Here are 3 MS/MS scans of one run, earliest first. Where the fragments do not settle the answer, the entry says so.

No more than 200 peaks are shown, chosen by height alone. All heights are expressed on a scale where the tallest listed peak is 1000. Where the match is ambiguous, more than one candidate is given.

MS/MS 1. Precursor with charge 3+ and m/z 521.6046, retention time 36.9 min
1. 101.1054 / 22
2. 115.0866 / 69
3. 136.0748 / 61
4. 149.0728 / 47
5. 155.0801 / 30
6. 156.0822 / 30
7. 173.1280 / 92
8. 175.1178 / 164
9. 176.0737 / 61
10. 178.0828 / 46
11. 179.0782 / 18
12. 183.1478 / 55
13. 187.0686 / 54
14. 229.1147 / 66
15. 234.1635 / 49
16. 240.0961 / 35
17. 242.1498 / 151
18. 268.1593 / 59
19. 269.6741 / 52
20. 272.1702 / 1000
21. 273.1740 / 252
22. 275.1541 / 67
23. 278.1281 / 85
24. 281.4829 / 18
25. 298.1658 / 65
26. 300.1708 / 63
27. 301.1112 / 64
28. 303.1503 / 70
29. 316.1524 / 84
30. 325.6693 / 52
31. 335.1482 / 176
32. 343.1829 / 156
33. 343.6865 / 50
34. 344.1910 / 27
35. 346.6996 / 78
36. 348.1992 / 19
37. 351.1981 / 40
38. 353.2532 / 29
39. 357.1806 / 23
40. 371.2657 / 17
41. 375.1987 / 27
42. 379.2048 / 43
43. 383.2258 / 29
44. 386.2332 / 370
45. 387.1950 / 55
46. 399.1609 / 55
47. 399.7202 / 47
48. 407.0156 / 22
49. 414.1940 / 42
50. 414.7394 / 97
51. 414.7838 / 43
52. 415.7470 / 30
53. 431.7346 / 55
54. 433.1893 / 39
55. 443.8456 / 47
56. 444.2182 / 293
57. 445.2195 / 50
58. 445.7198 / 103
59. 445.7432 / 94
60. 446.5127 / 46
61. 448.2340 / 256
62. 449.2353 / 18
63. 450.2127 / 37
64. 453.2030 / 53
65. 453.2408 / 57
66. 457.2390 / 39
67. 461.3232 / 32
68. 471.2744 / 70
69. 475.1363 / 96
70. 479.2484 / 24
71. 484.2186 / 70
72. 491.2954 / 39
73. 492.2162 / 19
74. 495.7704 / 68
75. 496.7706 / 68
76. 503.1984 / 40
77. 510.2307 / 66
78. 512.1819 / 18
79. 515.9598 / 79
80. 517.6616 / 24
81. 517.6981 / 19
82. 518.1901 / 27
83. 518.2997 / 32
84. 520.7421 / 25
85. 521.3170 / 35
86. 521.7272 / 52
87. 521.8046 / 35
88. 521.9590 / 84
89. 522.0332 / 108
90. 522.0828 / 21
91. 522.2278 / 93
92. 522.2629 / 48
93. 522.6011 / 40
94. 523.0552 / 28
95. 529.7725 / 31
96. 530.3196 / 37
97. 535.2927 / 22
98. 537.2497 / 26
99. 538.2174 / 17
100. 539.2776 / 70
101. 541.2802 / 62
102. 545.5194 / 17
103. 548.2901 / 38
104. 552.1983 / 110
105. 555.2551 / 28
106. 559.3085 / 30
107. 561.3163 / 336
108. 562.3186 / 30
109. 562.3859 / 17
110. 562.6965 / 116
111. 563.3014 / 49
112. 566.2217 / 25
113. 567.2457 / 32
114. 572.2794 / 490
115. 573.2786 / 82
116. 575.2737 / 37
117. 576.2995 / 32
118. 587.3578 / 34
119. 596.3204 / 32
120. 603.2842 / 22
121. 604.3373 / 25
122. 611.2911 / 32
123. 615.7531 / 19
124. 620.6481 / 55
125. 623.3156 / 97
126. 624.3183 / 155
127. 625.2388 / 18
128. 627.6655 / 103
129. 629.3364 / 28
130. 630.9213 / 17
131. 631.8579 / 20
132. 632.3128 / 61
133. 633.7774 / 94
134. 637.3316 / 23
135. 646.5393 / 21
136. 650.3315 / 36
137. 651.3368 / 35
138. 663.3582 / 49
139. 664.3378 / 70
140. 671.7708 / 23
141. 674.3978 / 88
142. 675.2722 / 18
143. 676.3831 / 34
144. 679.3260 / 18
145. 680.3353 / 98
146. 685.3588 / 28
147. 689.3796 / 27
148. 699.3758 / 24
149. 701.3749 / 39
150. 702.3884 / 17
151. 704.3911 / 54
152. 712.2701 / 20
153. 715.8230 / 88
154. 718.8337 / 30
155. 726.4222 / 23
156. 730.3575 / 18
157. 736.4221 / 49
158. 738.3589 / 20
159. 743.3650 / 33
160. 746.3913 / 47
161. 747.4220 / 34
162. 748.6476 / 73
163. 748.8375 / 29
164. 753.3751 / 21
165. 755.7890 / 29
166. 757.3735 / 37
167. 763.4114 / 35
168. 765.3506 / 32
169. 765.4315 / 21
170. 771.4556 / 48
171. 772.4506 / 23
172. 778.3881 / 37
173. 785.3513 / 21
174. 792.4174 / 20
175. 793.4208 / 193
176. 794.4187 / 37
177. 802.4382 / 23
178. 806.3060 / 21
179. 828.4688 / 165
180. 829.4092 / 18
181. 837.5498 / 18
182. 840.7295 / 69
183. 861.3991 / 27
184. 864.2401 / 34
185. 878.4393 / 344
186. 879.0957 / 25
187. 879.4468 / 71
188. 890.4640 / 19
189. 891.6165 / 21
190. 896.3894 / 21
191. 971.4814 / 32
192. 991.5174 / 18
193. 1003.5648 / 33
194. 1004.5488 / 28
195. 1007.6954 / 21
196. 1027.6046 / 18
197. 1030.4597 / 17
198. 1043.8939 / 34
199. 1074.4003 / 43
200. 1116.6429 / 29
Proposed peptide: [+43.0058]-MKFLSLDLQGDPR, 80%; MK[+43.0058]FLSLDLQGDPR, 5%; something unlisted, 15%
Neutral mass: 1561.792 Da
Assignments, taking the likeliest candidate: y1 = 175.1178, y2 = 272.1702, y3 = 387.1950, y4 = 444.2182, y5 = 572.2794, y6 = 685.3588, y6^2+ = 343.1829, y8^2+ = 457.2390, b2 = 303.1503, b3 = 450.2127, b4 = 563.3014, b5 = 650.3315, b5^2+ = 325.6693, b6 = 763.4114, b7 = 878.4393, b8 = 991.5174, y5-NH3 = 555.2551, y5-NH3^2+ = 278.1281, y8-H2O^2+ = 448.2340, y10-H2O^2+ = 548.2901, b3-NH3 = 433.1893, b5-H2O = 632.3128, b6-NH3 = 746.3913, a2 = 275.1541, int(QGD) = 301.1112, int(DLQG) = 414.1940, immonium K = 101.1054, y2 M+1 = 273.1740, y6^2+ M+1 = 343.6865, y6^2+ M+2 = 344.1910, y4 M+1 = 445.2195, y5 M+1 = 573.2786, b7 M+1 = 879.4468

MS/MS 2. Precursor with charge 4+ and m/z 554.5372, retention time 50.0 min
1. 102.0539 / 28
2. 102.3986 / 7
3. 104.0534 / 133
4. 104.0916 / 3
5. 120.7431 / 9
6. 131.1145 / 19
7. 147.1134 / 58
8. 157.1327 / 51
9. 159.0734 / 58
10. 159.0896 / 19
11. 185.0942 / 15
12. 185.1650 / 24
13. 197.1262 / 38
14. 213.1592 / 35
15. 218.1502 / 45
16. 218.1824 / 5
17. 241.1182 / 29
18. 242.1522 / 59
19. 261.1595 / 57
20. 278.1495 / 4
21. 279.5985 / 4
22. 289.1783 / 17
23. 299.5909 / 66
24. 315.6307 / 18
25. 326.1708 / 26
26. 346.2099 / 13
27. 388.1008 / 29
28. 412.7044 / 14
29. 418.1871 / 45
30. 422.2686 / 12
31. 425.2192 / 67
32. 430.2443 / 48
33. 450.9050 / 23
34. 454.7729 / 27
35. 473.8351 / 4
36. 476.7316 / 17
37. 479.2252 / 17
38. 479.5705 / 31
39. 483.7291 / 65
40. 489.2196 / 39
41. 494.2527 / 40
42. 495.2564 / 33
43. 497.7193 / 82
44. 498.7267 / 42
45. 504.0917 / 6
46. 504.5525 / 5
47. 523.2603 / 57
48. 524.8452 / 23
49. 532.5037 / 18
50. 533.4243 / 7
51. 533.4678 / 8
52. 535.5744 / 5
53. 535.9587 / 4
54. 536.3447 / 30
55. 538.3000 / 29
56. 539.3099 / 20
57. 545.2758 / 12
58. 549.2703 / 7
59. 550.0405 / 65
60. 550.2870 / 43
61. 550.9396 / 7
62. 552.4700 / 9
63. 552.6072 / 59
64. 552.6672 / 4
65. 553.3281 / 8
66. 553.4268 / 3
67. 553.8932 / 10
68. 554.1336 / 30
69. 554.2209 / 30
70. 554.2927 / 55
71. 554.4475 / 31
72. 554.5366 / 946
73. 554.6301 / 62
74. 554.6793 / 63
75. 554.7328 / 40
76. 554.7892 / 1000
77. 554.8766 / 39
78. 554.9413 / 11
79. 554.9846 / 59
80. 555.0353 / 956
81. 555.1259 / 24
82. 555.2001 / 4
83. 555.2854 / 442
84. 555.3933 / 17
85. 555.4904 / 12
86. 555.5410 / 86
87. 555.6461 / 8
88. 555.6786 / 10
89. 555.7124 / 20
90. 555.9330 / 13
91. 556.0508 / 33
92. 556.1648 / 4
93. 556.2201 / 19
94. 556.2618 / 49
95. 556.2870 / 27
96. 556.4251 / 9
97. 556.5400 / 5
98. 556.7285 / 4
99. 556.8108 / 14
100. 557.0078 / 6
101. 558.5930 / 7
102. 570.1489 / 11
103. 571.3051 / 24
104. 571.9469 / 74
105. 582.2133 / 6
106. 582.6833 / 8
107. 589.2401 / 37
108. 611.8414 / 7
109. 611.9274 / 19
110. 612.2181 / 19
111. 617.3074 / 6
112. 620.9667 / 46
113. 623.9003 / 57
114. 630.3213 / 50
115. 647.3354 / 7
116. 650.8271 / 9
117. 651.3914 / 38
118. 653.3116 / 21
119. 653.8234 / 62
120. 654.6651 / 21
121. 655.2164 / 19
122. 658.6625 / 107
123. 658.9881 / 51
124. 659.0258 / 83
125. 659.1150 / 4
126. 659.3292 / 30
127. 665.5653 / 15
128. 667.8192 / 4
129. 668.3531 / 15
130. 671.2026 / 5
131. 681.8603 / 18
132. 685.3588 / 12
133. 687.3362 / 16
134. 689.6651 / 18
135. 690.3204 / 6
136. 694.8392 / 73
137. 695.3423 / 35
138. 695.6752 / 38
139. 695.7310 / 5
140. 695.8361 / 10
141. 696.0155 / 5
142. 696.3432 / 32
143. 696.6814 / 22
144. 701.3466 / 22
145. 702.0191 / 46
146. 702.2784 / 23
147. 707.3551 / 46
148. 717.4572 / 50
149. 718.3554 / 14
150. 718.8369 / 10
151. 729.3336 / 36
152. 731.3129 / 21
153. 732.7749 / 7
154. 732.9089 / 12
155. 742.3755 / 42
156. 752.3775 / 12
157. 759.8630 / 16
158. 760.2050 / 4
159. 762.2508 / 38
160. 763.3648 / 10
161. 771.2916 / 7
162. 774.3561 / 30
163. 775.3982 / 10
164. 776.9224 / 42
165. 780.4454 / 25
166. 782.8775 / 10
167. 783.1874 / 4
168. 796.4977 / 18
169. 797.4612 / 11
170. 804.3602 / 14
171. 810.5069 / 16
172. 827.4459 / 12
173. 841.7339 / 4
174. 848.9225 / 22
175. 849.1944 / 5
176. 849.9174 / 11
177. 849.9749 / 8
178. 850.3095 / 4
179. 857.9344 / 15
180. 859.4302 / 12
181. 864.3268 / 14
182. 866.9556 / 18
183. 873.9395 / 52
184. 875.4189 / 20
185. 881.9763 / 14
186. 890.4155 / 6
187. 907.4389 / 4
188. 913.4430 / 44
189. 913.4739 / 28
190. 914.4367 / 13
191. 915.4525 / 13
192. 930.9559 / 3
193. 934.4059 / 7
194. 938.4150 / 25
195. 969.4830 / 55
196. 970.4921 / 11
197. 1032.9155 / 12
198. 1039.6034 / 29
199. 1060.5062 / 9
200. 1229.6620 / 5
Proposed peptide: LQLETEIEALKEELLFMK and a calcium ion in place of two protons (+37.947 Da), position not fixed by the fragments, 90%
Neutral mass: 2214.120 Da
Assignments: y1 = 147.1134, y2 = 278.1495, y3 = 425.2192, y4 = 538.3000, y5 = 651.3914, y6 = 780.4454, y11^2+ = 694.8392, y15^2+ = 930.9559, y15^3+ = 620.9667, y16^3+ = 658.6625, y17^3+ = 701.3466, b2 = 242.1522, b7 = 827.4459, b11^2+ = 653.8234, b12^2+ = 718.3554, b13^2+ = 782.8775, b16^2+ = 969.4830, y12-H2O^2+ = 742.3755, y14-NH3^2+ = 857.9344, b13-NH3^2+ = 774.3561, precursor-H2O^4+ = 550.0405, precursor-NH3^4+ = 550.2870, precursor^4+ = 554.5366, immonium E = 102.0539, immonium M = 104.0534, y11^2+ M+1 = 695.3423

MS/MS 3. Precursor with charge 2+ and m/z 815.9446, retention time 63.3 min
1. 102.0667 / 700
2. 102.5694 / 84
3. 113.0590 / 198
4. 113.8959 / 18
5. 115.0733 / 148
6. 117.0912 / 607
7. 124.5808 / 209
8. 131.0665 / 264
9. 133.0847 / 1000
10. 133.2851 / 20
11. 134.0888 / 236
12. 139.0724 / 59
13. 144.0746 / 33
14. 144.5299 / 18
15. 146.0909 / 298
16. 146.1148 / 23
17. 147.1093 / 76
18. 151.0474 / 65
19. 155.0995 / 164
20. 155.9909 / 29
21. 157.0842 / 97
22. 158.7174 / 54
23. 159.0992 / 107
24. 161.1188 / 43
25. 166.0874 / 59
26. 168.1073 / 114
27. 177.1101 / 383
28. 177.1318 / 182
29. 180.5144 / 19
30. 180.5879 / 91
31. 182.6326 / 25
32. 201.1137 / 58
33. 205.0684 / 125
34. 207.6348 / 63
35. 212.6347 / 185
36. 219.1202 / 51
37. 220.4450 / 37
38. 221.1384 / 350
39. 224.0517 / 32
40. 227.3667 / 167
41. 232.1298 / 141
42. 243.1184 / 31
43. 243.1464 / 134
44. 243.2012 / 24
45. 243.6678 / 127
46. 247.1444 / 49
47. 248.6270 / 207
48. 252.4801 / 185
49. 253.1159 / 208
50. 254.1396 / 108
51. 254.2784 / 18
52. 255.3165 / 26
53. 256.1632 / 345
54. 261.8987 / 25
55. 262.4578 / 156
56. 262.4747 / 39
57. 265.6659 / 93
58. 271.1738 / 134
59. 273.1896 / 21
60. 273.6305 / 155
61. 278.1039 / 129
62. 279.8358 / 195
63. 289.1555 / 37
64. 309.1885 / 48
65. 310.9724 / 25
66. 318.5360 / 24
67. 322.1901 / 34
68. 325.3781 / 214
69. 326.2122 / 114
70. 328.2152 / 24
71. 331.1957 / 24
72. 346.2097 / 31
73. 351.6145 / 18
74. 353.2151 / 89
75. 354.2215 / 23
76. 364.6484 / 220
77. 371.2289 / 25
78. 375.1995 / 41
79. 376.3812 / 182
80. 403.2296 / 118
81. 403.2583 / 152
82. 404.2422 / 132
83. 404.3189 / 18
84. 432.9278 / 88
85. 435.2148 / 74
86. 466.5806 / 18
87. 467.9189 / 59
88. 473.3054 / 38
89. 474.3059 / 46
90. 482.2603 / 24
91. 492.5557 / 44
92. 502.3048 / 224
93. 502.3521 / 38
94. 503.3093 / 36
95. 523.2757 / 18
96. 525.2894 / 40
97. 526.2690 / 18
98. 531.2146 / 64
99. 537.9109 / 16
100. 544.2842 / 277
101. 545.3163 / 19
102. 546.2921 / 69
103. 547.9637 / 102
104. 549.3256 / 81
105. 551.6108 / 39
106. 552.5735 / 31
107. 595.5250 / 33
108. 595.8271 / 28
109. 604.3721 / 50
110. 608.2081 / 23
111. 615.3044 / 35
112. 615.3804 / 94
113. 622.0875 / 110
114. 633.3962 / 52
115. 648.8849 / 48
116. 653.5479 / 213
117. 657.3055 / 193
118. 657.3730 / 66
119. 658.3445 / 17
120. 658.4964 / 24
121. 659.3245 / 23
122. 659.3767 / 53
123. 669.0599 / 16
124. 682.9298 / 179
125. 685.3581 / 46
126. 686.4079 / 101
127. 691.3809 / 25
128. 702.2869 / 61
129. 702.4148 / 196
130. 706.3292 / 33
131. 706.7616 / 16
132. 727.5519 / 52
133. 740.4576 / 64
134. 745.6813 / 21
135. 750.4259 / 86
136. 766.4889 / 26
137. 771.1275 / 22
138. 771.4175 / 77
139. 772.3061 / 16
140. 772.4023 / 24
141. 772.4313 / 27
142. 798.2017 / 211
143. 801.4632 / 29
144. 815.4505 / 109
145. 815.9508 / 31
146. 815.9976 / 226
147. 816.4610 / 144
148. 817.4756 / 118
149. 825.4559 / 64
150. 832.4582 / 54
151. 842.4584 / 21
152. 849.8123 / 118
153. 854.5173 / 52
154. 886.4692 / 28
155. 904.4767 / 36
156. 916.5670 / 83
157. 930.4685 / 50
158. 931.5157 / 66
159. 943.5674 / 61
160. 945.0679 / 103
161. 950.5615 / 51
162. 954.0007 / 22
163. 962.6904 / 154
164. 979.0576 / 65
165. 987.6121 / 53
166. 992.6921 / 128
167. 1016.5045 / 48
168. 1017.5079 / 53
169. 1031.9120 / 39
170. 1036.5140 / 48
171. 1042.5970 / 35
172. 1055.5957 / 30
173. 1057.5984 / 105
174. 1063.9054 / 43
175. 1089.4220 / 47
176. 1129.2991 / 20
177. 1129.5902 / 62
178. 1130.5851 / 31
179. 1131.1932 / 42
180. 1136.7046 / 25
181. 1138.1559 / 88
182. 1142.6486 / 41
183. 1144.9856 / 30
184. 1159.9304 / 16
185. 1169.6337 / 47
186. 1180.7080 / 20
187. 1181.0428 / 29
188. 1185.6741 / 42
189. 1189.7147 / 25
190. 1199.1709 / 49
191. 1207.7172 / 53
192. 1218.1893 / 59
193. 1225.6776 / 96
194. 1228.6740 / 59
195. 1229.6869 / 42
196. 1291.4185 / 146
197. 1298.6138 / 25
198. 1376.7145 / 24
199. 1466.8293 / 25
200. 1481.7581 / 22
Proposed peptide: [+43.0058]-IVFVLSSALNPWNK, 40%; something unlisted, 60%
Neutral mass: 1629.875 Da
Assignments: y1 = 147.1093, y4 = 544.2842, y6 = 771.4175, y7 = 842.4584, y9 = 1016.5045, y10 = 1129.5902, y11 = 1228.6740, b2 = 256.1632, b3 = 403.2296, b4 = 502.3048, b5 = 615.3804, b6 = 702.4148, a4 = 474.3059, precursor^2+ = 815.9508, b4 M+1 = 503.3093, y9 M+1 = 1017.5079, y10 M+1 = 1130.5851, y11 M+1 = 1229.6869

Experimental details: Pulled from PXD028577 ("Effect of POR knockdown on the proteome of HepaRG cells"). The biological source of the sample is Homo sapiens. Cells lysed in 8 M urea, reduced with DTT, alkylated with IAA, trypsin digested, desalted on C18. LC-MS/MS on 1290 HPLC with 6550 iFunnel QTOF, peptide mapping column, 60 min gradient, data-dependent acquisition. Experimental condition: strain: HepaRG; material: differentiated HepaRG cells. Enzyme used for proteolysis: trypsin. Instrument = 6550 iFunnel Q-TOF LC/MS.